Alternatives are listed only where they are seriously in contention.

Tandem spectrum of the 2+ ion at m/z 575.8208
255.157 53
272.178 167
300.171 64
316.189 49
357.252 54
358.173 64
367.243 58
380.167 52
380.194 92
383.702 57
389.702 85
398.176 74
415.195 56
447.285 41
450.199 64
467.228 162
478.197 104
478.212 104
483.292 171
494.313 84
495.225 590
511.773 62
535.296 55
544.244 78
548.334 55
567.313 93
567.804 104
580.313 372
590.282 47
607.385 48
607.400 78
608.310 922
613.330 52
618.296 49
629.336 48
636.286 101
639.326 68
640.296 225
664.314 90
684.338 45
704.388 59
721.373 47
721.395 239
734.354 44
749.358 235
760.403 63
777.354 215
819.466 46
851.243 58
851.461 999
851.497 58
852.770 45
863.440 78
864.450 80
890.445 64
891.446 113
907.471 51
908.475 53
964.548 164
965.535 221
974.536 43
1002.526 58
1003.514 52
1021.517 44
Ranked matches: {"WIDELHLPK": "99%"}
Mods: none
Elemental formula: C55H83N13O14
Theoretical neutral mass: 1149.6182 Da
Precursor mass error: +7.6 ppm
Matched intensity: 26%
Bond coverage: 7 of 8
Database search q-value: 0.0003
Order taken from the database: P8-K9
Identified fragments:
255.157 53 ?
272.178 167 a2
300.171 64 b2
316.189 49 ?
357.252 54 y3
358.173 64 ?
367.243 58 ?
380.167 52 ?
380.194 92 internal ELH
383.702 57 ?
389.702 85 ?
398.176 74 ?
415.195 56 b3
447.285 41 ?
450.199 64 ?
467.228 162 ?
478.197 104 ?
478.212 104 ?
483.292 171 ?
494.313 84 y4
495.225 590 ?
511.773 62 ?
535.296 55 ?
544.244 78 b4
548.334 55 ?
567.313 93 parent-NH3++
567.804 104 ?
580.313 372 ?
590.282 47 ?
607.385 48 y5
607.400 78 ?
608.310 922 ?
613.330 52 ?
618.296 49 ?
629.336 48 ?
636.286 101 ?
639.326 68 b5-H2O
640.296 225 ?
664.314 90 ?
684.338 45 ?
704.388 59 ?
721.373 47 ?
721.395 239 ?
734.354 44 ?
749.358 235 ?
760.403 63 ?
777.354 215 ?
819.466 46 ?
851.243 58 ?
851.461 999 y7
851.497 58 ?
852.770 45 ?
863.440 78 ?
864.450 80 ?
890.445 64 ?
891.446 113 ?
907.471 51 b7
908.475 53 b7 isotope
964.548 164 y8
965.535 221 ?
974.536 43 ?
1002.526 58 ?
1003.514 52 ?
1021.517 44 ?

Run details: The enzyme used for digestion was trypsin.